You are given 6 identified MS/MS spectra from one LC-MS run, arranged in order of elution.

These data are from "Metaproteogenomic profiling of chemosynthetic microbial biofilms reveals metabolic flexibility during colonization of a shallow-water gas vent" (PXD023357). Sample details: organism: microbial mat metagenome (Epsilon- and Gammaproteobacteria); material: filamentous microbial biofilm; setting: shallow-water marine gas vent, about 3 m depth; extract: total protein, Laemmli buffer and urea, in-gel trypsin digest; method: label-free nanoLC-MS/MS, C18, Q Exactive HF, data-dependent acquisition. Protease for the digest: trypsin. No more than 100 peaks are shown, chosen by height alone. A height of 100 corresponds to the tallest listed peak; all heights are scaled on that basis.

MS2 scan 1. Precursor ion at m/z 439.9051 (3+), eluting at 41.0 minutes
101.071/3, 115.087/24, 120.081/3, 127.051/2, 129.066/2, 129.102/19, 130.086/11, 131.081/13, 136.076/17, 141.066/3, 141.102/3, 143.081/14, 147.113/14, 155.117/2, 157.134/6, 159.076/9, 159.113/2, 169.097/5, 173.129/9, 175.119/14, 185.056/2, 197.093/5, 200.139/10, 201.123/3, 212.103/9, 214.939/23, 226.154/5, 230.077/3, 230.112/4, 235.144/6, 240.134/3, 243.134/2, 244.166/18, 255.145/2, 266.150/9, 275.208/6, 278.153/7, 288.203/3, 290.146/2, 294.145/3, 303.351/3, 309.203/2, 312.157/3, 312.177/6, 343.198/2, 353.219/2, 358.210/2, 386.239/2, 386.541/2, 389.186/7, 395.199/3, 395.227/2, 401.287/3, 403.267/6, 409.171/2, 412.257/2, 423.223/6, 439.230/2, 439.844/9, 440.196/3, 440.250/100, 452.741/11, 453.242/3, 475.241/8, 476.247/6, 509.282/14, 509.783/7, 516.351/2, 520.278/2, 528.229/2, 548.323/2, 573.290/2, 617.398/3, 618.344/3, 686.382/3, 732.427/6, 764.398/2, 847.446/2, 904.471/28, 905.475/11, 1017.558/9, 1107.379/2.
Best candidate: AAASIGDDTLQKK (probable)
Share of listed intensity explained: 36%
Cleavages seen: 10 of 12
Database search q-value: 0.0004
Precursor neutral mass: 1316.693 Da
Fragment assignments: y8 904.471, a2 115.087, y1-18 129.102, b2 143.081, y9(2+) 509.282, y1 147.113, y8 iso1 905.475, y1-17 130.086, y8(2+) 452.741, AAS-18 internal 212.103, y9 1017.558, y9(2+) iso1 509.783, y6 732.427, y2 275.208, y3 403.267, AAS internal 230.112, y8(2+) iso1 453.242, y5 617.398, imm(Q) 101.071, y7 847.446, y3-17 386.239, y4 516.351, TLQ internal 343.198, y5(2+) 309.203

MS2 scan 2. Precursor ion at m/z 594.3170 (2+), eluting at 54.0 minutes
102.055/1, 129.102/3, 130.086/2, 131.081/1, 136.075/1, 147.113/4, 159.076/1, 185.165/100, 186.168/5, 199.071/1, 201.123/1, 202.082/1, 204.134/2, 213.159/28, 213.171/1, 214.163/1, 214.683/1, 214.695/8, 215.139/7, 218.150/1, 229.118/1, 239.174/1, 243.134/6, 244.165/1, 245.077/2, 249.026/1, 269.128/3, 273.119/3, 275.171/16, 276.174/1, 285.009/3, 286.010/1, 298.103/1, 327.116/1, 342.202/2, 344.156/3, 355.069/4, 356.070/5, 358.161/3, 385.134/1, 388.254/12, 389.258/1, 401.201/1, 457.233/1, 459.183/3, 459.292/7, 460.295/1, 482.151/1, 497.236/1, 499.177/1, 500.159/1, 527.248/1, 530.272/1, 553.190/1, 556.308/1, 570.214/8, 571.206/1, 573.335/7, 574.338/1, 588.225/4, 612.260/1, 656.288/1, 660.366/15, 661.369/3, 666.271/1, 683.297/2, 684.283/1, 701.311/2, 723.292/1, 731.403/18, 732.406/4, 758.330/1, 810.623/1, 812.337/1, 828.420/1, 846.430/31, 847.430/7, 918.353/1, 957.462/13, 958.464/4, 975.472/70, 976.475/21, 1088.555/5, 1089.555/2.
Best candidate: VIEDASNALGAK (confident)
Share of listed intensity explained: 85%
Cleavages seen: 11 of 11
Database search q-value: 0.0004
Precursor neutral mass: 1186.619 Da
Fragment assignments: a2 185.165, y10 975.472, y9 846.430, b2 213.159, y10 iso1 976.475, y8 731.403, y3 275.171, y7 660.366, y10-18 957.462, y4 388.254, y5 459.292, y6 573.335, y9 iso1 847.430, IE-28 internal 215.139, IE internal 243.134, a2 iso1 186.168, y11 1088.555, y1 147.113, y8 iso1 732.406, y10-18 iso1 958.464, ASN internal 273.119, y1-18 129.102, IED internal 358.161, ASNA internal 344.156, y7 iso1 661.369, b3 342.202, y11 iso1 1089.555, y1-17 130.086, ED internal 245.077, y2 218.150, y6 iso1 574.338, y4 iso1 389.258, imm(E) 102.055, SN internal 202.082, b2 iso1 214.163, y6-17 556.308, y5 iso1 460.295, y2-17 201.123, b4 457.233, y9-18 828.420, AS internal 159.076, AS-28 internal 131.081, y3 iso1 276.174

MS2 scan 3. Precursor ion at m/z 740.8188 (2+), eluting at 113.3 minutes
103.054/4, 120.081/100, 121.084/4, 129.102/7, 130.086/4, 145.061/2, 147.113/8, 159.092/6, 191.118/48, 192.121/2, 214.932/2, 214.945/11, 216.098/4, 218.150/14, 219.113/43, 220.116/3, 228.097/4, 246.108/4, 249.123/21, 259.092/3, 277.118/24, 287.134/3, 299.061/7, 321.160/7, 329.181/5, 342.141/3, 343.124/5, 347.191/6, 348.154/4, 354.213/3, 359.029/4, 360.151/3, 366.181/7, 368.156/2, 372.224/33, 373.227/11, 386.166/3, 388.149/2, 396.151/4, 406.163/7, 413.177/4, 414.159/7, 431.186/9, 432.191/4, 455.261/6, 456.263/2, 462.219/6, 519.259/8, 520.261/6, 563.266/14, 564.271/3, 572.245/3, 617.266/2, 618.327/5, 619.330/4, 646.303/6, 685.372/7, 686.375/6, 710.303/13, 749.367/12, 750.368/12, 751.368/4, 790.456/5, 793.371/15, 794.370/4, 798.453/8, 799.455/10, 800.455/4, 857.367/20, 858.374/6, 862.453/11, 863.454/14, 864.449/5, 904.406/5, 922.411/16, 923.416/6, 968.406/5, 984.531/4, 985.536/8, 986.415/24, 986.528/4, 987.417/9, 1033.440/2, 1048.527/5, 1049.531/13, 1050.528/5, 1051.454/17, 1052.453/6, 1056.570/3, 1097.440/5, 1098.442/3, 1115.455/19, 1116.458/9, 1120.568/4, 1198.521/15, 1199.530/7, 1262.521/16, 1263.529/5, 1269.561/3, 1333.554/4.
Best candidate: FAFEEFM(ox)TDEAK (confident)
Share of listed intensity explained: 63%
Cleavages seen: 11 of 11
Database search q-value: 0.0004
Precursor neutral mass: 1479.623 Da
Fragment assignments: imm(F) 120.081, a2 191.118, b2 219.113, FE internal 277.118, y8 986.415, FE-28 internal 249.123, y7 857.367, y9 1115.455, y9-64 1051.454, y10 1262.521, y8-64 922.411, y7-64 793.371, y10-64 1198.521, y5 563.266, y2 218.150, y6 710.303, y8 iso1 987.417, y9 iso1 1116.458, y1 147.113, y10-64 iso1 1199.530, FEE internal 406.163, b3 366.181, y1-18 129.102, y9-64 iso1 1052.453, y4 462.219, y6-64 646.303, y3 347.191, y8-64 iso1 923.416, y7 iso1 858.374, y8-18 968.406, y10 iso1 1263.529, y3-18 329.181, y9-18 1097.440, imm(F) iso1 121.084, y7-64 iso1 794.370, y11 1333.554, y1-17 130.086, AFE internal 348.154, EE internal 259.092, y11-64 1269.561, y9-18 iso1 1098.442, y5 iso1 564.271, b2 iso1 220.116, FEE-18 internal 388.149, a2 iso1 192.121

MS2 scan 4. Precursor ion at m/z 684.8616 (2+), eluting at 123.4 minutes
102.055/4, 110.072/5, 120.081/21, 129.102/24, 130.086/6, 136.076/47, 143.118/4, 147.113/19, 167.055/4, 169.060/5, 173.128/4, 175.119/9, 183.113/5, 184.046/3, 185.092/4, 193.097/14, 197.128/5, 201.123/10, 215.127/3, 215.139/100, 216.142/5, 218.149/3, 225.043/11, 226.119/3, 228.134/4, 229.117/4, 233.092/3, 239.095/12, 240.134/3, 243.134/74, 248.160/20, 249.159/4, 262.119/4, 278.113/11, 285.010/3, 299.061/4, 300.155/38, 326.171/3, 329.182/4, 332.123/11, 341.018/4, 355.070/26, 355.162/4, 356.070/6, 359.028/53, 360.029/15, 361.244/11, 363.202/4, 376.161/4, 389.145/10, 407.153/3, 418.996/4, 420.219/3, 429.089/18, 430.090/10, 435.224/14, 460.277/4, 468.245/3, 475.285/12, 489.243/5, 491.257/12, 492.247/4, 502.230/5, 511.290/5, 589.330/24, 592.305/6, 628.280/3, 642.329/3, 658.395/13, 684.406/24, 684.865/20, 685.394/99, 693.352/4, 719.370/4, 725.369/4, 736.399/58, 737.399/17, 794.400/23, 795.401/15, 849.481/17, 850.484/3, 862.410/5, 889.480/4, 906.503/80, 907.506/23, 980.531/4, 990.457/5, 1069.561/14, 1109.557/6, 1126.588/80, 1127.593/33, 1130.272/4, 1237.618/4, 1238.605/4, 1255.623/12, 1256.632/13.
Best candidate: IEGYGLFNNITK (confident)
Share of listed intensity explained: 60%
Cleavages seen: 11 of 11
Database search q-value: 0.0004
Precursor neutral mass: 1367.709 Da
Fragment assignments: a2 215.139, y10 1126.588, y8 906.503, b2 243.134, y6 736.399, imm(Y) 136.076, b3 300.155, y10 iso1 1127.593, y1-18 129.102, y5 589.330, y8 iso1 907.506, imm(F) 120.081, p(2+) 684.865, y2 248.160, y1 147.113, y6 iso1 737.399, y7 849.481, y9 1069.561, y11 iso1 1256.632, y11 1255.623, y4 475.285, GYG internal 278.113, y3 361.244, y10-17 1109.557, y1-17 130.086, a2 iso1 216.142, b5-18 502.230, LFNN internal 489.243, NIT internal 329.182, FNN internal 376.161, y11-18 1237.618, y11-17 1238.605, FN internal 262.119, imm(E) 102.055, NI internal 228.134, y6-17 719.370, y8-17 889.480, y7 iso1 850.484, EGYG internal 407.153

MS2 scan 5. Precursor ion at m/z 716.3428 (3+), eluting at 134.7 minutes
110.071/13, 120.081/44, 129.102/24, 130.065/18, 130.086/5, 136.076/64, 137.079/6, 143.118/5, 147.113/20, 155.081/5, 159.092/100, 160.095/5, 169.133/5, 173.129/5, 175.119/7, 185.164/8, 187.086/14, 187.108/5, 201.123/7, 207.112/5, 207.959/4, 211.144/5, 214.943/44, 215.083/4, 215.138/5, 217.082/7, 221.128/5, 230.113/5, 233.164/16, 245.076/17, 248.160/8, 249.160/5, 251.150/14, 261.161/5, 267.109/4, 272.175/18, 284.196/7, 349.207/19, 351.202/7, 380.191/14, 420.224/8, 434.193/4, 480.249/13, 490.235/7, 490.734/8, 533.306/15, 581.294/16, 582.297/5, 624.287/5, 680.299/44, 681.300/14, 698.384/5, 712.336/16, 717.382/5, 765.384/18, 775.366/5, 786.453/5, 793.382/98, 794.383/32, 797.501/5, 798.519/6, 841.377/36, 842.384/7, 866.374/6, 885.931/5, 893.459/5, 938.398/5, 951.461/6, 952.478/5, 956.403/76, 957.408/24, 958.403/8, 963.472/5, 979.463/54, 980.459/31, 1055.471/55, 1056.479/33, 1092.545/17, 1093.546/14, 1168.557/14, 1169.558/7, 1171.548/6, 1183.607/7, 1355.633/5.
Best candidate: IHEENGIWLVDEMTMTTK (confident)
Share of listed intensity explained: 68%
Cleavages seen: 14 of 17
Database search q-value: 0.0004
Precursor neutral mass: 2146.007 Da
Fragment assignments: imm(W) 159.092, b7 793.382, y8 956.403, y9 1055.471, b8 979.463, b6 680.299, y7 841.377, y9 iso1 1056.479, b7 iso1 794.383, b8 iso1 980.459, y1-18 129.102, y8 iso1 957.408, y1 147.113, y3 349.207, a7 765.384, b9 1092.545, DE internal 245.076, y6 712.336, y5 581.294, b9 iso1 1093.546, y10 1168.557, b6 iso1 681.300, b3 380.191, b2 251.150, imm(H) 110.071, y4 480.249, y2 248.160, y8 iso2 958.403, b8(2+) iso1 490.734, y7 iso1 842.384, b8(2+) 490.235, DE-28 internal 217.082, y10 iso1 1169.558, a8 951.461, y1-17 130.086, imm(W) iso1 160.095, y8-18 938.398, y5 iso1 582.297, b7-18 775.366, HE internal 267.109

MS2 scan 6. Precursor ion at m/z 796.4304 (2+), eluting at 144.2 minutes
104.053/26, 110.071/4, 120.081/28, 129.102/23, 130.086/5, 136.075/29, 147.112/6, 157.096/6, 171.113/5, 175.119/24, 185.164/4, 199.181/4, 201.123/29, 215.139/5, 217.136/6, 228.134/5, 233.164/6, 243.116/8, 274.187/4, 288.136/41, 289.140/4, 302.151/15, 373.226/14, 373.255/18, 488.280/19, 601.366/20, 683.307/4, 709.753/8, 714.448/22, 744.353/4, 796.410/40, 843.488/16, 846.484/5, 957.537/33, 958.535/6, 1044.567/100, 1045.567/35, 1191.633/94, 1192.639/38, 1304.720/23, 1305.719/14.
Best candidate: VGMLFSNEIIDVVR (confident)
Share of listed intensity explained: 76%
Cleavages seen: 12 of 13
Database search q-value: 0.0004
Precursor neutral mass: 1590.846 Da
Fragment assignments: y9 1044.567, y10 1191.633, b3 288.136, y10 iso1 1192.639, y9 iso1 1045.567, y8 957.537, imm(F) 120.081, imm(M) 104.053, y1 175.119, a2 129.102, y11 1304.720, y6 714.448, y5 601.366, y4 488.280, y3 373.255, y7 843.488, GML internal 302.151, y11 iso1 1305.719, y8 iso1 958.535, b2 157.096, b3 iso1 289.140, y2 274.187